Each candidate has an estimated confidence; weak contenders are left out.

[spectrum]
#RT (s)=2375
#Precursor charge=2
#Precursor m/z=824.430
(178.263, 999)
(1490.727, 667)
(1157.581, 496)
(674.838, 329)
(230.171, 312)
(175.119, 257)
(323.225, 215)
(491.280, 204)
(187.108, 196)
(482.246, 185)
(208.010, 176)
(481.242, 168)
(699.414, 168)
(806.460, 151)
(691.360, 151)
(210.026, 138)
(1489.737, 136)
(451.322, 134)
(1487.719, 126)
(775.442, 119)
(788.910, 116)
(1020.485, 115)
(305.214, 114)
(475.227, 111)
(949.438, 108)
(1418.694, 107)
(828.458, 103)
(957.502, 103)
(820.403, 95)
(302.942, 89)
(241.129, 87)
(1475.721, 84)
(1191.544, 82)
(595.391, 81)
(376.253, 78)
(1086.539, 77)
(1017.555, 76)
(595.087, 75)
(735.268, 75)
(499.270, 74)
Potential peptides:
* (+304.21)-ADAEEEAATRIPA (prob. 0.99)
PTMs: a TMTpro tag on the N-terminus
Molecular formula: C63[13C]7H115N17[15N]2O26
Calculated mass: 1646.8436 Da
Bond coverage: 9 of 12
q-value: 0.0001
Organism: Mus musculus
Annotated peaks: 187.108 -> y_2, 305.214 -> cleaved tag, 376.253 -> b_1, 491.280 -> b_2, 674.838 -> b_10++, 691.360 -> b_4, 699.414 -> y_7, 820.403 -> b_5, 828.458 -> y_8, 949.438 -> b_6, 957.502 -> y_9, 1020.485 -> b_7, 1086.539 -> y_10, 1157.581 -> y_11

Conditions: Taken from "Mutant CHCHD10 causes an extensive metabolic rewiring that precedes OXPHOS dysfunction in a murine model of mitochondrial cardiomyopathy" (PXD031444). Sample: Mus musculus. Sample details: material: heart. Proteolysis: trypsin. Acquisition: HCD on Orbitrap Fusion Lumos.